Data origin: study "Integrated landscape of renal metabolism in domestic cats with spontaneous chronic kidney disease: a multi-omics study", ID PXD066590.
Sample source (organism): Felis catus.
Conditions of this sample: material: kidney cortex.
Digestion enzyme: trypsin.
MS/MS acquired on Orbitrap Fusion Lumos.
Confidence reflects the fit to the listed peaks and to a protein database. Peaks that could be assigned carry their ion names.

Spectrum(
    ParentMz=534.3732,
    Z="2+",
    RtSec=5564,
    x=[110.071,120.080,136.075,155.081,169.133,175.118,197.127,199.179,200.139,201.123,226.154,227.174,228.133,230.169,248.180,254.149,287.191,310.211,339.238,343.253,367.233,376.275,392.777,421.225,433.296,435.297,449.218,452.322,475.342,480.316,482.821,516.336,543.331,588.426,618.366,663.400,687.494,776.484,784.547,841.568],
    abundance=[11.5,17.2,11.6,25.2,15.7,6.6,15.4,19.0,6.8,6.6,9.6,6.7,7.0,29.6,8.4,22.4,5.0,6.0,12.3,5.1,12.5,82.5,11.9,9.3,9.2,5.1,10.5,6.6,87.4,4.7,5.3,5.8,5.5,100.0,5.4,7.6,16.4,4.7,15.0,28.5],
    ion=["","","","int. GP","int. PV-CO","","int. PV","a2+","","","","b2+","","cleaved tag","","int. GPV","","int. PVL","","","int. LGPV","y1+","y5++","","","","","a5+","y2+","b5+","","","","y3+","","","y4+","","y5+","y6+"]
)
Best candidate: LLGPVLVK[TMT6plex]
Certainty: 0.99
Modifications: a TMT 6/10/11-plex tag on K8; Molecular formula: C49[13C]4H95N10[15N]O11; Calculated mass: 1066.7317 Da; Precursor mass error: +0.1 ppm; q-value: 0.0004; From protein: Prefoldin subunit 6 (PFDN6, A0ABI8ABY3); Location: 59-66; Taxon: Felis catus; Neutral mass: 1066.732 Da